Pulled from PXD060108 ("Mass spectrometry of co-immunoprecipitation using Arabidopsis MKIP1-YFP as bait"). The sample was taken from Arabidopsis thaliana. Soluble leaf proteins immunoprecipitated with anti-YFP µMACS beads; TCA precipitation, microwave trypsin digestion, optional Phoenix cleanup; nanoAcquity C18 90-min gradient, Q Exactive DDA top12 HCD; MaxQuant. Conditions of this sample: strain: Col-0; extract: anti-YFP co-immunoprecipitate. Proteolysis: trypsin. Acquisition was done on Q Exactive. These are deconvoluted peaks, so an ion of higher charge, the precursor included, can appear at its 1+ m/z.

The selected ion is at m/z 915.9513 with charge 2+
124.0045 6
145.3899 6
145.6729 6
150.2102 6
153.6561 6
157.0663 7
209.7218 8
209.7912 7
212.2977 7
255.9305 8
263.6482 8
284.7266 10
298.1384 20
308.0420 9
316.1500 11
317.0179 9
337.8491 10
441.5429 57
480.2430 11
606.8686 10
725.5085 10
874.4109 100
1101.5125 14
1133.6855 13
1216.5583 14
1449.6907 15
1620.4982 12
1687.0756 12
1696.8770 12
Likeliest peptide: ESVVTVDAGVPDESAVEK
Posterior probability: 60%
Neutral mass: 1829.888 Da
Peak annotations:
874.4109,y8
1216.5583,y12
316.1500,b3
298.1384,b3-18